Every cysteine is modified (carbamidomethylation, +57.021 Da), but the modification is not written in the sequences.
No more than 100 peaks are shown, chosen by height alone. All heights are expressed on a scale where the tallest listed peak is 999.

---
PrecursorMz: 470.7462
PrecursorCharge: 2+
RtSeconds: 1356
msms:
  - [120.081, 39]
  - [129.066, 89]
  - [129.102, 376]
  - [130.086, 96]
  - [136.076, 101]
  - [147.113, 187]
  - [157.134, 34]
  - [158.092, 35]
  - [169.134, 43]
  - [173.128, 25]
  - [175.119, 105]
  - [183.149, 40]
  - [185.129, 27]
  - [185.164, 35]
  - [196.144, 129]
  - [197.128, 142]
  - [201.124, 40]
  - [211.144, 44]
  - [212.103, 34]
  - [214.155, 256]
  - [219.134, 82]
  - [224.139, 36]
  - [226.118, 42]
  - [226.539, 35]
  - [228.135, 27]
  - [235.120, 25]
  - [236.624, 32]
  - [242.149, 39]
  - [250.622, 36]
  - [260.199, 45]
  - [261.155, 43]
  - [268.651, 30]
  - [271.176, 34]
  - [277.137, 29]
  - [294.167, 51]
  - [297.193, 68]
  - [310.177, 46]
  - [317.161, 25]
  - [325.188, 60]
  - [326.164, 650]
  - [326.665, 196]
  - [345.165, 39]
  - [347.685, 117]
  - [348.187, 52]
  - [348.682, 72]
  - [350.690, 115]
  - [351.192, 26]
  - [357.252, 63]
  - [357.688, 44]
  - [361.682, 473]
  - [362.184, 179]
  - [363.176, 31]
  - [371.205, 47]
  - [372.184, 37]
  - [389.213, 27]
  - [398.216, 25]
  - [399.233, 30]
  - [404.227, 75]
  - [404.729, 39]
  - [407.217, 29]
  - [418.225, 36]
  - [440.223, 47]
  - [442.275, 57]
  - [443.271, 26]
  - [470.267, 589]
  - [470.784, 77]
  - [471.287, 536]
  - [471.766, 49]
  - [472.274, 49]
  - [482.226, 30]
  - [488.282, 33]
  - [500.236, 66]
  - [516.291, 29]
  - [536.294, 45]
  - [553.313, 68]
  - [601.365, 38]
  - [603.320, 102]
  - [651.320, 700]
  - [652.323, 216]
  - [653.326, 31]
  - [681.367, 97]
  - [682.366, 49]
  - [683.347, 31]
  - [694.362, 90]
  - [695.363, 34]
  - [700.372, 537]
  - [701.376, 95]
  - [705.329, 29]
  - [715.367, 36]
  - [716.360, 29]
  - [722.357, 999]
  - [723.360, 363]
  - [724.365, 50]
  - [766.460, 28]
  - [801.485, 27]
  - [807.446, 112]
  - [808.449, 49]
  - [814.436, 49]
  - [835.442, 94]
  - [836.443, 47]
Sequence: HRIEDALS
Estimated confidence: 95%
Mods: none
Monoisotopic mass: 939.4774 Da
Cleavages seen: 5 of 7
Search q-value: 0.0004
Precursor neutral mass: 939.478 Da
Cleavage: one end was not made by the enzyme
Ion assignments:
722.357 b6
651.320 b5
326.164 b5^2
361.682 b6^2
723.360 b6 iso1
652.323 b5 iso1
326.665 b5^2 iso1
362.184 b6^2 iso1
807.446 a7
835.442 b7
694.362 a6
219.134 y2
294.167 b2
724.365 b6 iso2
808.449 a7 iso1
836.443 b7 iso1
536.294 b4
201.124 y2-H2O
418.225 b7^2
695.363 a6 iso1
653.326 b5 iso2
268.651 b4^2
399.233 int(RIE)
705.329 b6-NH3
317.161 b5-H2O^2

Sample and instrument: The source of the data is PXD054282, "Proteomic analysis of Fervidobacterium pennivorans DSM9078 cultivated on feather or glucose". Sample from Fervidobacterium pennivorans DSM 9078. The sample: strain: DSM 9078; genome: CP003260. enzyme=trypsin. Instrument = Orbitrap Exploris 480.